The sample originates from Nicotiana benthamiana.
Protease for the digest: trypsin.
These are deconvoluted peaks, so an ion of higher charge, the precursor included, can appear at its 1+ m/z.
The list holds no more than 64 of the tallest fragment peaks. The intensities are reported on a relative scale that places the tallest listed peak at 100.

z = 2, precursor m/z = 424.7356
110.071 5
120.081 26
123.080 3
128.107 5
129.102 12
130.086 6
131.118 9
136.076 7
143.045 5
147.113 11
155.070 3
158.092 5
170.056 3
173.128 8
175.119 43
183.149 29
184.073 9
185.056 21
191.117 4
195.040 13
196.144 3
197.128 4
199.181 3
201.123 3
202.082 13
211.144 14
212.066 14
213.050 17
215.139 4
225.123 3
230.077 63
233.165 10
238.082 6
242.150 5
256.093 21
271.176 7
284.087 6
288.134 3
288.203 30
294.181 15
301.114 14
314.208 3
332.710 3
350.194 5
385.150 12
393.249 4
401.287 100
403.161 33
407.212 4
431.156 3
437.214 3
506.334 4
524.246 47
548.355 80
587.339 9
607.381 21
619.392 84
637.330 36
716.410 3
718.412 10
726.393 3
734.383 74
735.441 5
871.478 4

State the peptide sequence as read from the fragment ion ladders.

The neutral mass of the precursor (m/z 424.7356, 2+) is 847.457 Da.

Series: y; read from: C-terminus; start: water plus a proton (19.018):
y1 175.119: +156.101 = R
y2 288.203: +113.084 = L/I
y3 401.287: +113.084 = L/I
y4 548.355: +147.068 = F
y5 619.392: +71.037 = A
From the last y ion to the whole peptide (MH+): 229.07 = a gap that may be D + N (this step gives no order)

From a start of one proton (1.007), the b ions read from the N-terminal end:
b2 230.077: +229.070 = a gap that may be D + N (this step gives no order)
b3 301.114: +71.037 = A

From these steps alone: [229.070 Da]AFLLR. L = Leu or Ile.

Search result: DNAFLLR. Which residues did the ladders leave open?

229.070 Da is DN, whose residues add up to 229.070.
The peptide's calculated mass is 847.455 Da.

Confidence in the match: 90%
Other candidates: DNALFLR 5%
Ion assignments (top candidate):
m/z 175.12: y1
m/z 288.20: y2
m/z 401.29: y3
m/z 548.36: y4
m/z 619.39: y5
m/z 230.08: b2
m/z 301.11: b3
m/z 158.09: y1-NH3
m/z 271.18: y2-NH3
m/z 716.41: y6-NH3
m/z 212.07: b2-H2O
m/z 213.05: b2-NH3
m/z 284.09: b3-NH3
m/z 431.16: b4-NH3
m/z 202.08: a2
m/z 120.08: imm. F